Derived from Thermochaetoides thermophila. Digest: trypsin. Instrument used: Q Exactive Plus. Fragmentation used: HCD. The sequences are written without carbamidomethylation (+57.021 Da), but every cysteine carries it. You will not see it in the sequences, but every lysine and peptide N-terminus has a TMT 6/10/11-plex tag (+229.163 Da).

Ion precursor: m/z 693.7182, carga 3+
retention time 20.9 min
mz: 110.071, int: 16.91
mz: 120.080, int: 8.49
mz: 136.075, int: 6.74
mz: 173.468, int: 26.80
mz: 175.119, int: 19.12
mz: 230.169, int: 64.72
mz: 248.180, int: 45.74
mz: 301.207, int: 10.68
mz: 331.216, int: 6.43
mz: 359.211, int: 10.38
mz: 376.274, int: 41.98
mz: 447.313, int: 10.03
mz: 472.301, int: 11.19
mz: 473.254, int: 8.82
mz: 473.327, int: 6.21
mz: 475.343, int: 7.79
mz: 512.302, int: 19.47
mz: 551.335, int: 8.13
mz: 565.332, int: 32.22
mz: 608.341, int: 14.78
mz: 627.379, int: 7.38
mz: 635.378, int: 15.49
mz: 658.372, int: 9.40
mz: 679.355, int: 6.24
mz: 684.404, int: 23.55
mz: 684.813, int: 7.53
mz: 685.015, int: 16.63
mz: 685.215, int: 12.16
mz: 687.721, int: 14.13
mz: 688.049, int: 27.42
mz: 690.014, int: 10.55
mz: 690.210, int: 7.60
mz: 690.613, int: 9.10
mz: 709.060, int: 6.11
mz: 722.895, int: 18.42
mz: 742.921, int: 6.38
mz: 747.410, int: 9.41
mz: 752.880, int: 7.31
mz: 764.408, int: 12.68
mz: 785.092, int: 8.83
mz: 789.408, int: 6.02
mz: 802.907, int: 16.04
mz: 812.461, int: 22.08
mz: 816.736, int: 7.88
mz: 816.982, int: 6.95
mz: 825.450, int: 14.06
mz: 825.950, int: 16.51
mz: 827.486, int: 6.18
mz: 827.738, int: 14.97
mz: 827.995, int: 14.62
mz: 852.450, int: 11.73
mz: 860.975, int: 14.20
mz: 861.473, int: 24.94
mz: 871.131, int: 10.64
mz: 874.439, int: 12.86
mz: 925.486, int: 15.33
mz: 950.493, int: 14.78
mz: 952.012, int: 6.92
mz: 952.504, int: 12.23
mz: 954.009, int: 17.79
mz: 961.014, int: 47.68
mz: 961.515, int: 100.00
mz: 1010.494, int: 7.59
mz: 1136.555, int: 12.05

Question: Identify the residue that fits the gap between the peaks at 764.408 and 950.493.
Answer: The gap comes to 186.085. The residue that fits is tryptophan (W), residue mass 186.079.

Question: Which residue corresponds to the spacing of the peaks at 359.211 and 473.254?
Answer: Observed 114.043, residue mass 114.043, matched to asparagine (N).

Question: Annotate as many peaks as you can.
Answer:
mz,ion
230.169,tag ion
376.274,y1
565.332,b6++
688.049,precursor-NH3+++
861.473,y10++ isotope
722.895,b8++
802.907,b9++
635.378,y3
950.493,y5
860.975,y10++
687.721,precursor-H2O+++
764.408,y4
1136.555,y7
472.301,b4++
359.211,b1
747.410,y8++
658.372,b7++
473.254,b2
475.343,y2
331.216,a1

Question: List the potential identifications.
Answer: ENLKGEWECVK
Chance of being right: 99%

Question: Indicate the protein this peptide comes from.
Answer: Protein transport protein SEC13 (SEC13, G0SA60, Chaetomium thermophilum), residues 294 to 304.

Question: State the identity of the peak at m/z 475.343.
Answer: The ion y2 gives the peak at m/z 475.343; it corresponds to the last 2 residues (VK), charge 1+.